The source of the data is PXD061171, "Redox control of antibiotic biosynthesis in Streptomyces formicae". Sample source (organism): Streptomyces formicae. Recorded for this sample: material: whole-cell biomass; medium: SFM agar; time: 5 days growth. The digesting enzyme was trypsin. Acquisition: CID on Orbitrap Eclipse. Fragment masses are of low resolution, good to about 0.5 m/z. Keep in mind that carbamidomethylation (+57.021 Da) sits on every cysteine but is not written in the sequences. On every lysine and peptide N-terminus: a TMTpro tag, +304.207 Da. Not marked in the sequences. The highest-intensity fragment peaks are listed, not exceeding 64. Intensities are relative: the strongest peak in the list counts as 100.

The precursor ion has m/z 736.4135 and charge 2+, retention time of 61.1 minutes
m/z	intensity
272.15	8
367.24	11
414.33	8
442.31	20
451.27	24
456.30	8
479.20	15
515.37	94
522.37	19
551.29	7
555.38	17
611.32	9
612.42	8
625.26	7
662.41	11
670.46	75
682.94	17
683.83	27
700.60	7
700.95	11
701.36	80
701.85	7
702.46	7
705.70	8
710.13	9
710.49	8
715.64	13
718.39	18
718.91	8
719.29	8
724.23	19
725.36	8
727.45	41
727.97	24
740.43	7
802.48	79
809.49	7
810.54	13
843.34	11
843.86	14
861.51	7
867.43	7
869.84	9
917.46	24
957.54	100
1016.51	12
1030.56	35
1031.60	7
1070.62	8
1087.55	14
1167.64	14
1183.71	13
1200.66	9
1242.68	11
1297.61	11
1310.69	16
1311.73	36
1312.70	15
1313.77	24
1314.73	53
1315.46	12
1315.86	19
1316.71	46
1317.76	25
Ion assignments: 515.37 is y4, 701.36 is y6 +AD, 802.48 is y7 +T, 917.46 is y8 +D, 1030.56 is y9 +I, 442.31 is b1 +H, 555.38 is b2 +I, 670.46 is b3 +D, 957.54 is b6 +TAD, 1070.62 is b7 +L, 1183.71 is b8 +L, 1297.61 is b9 +N, 272.15 is y2-NH3, 414.33 is a1, 727.45 is precursor-H2O++, 1031.60 is y9 isotope
What it could be:
1. HIDTADLLNR - high
Mods: only the fixed ones; Formula: C57[13C]7H107N17[15N]2O20; Precursor error: +0.6 ppm; Share of listed intensity explained: 47%; Source protein: Phosphate acetyltransferase (KY5_5551c, A0A291QFT0); Species: Streptomyces formicae; Measured neutral mass: 1470.812 Da